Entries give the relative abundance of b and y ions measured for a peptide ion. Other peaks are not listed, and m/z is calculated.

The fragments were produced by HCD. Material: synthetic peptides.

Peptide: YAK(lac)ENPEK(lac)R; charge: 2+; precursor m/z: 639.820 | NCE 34
175.119 / 24 "y1"
235.108 / 13 "b2"
301.169 / 2 "y4^2"
375.235 / 29 "y2"
435.224 / 42 "b3"
504.278 / 4 "y3"
522.770 / 8 "y7^2"
558.288 / 2 "y8^2"
564.266 / 7 "b4"
601.330 / 92 "y4"
678.309 / 2 "b5"
715.373 / 83 "y5"
775.362 / 1 "b6"
844.416 / 100 "y6"
1044.532 / 59 "y7"
1104.521 / 1 "b8"
1115.569 / 24 "y8"

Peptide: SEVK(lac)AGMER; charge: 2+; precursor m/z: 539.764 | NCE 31
175.119 / 40 "y1"
217.082 / 92 "b2"
304.162 / 7 "y2"
316.150 / 15 "b3"
382.192 / 13 "y6^2"
388.186 / 1 "b7^2"
431.726 / 28 "y7^2"
435.202 / 4 "y3"
492.223 / 56 "y4"
516.266 / 12 "b4"
563.261 / 100 "y5"
587.304 / 2 "b5"
763.377 / 95 "y6"
862.445 / 47 "y7"
904.408 / 1 "b8"
991.488 / 1 "y8"

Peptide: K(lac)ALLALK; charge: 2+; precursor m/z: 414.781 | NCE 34
147.113 / 100 "y1"
260.197 / 56 "y2"
272.160 / 35 "b2"
331.234 / 46 "y3"
385.245 / 75 "b3"
444.318 / 18 "y4"
498.329 / 12 "b4"
557.402 / 34 "y5"
628.439 / 50 "y6"

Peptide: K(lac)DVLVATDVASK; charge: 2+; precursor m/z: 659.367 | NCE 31
147.113 / 54 "y1"
234.145 / 10 "y2"
305.182 / 16 "y3"
316.150 / 100 "b2"
404.250 / 11 "y4"
415.219 / 83 "b3"
501.795 / 3 "y10^2"
519.277 / 6 "y5"
528.303 / 20 "b4"
559.309 / 2 "y11^2"
620.325 / 13 "y6"
627.371 / 5 "b5"
691.362 / 57 "y7"
698.408 / 2 "b6"
790.430 / 48 "y8"
903.515 / 37 "y9"
1002.583 / 30 "y10"
1117.610 / 8 "y11"

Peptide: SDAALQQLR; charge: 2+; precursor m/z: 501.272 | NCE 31
175.119 / 100 "y1"
203.066 / 36 "b2"
272.664 / 2 "y4^2"
274.103 / 53 "b3"
288.203 / 13 "y2"
329.206 / 18 "y5^2"
345.140 / 19 "b4"
364.724 / 1 "y6^2"
400.243 / 1 "y7^2"
416.262 / 21 "y3"
458.225 / 8 "b5"
544.320 / 48 "y4"
657.404 / 53 "y5"
728.441 / 23 "y6"
799.478 / 20 "y7"
827.426 / 1 "b8"
914.505 / 5 "y8"